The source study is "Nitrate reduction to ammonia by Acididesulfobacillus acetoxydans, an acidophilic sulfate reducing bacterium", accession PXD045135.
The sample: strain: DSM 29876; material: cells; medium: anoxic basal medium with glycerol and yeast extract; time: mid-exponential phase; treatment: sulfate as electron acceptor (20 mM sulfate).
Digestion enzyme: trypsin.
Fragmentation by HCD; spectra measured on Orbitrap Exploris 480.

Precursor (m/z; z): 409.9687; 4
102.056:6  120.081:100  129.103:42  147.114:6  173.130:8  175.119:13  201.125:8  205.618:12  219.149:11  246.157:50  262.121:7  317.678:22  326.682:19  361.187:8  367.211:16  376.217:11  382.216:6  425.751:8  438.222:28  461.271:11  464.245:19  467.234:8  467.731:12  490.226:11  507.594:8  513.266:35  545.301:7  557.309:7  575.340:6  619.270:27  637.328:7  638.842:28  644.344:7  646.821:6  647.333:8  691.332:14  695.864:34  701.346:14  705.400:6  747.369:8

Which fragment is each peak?
175.119: y1 +R
246.157: y2 +A
490.226: y4 +ED
619.270: y5 +E
747.369: y6 +K
557.309: y9^2 +RPL
695.864: y11^2 +NY
464.245: y11^3
513.266: y12^3 +F
361.187: b3 +VFN
638.842: b10^2
219.149: a2
262.121: internal FN
102.056: Imm-E
120.081: Imm-F

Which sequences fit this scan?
{"VFNYRPLKEEDAR": 0.99}

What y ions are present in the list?
y1, y2, y4, y5, y6, y9, y11 and y12.

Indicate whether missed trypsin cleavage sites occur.
The sequence shows 1: after K8.

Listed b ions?
b3 and b10.

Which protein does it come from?
CoA-substrate-specific enzyme activase domain protein (DEACI_0520, A0A8S0W230), residues 654 to 666.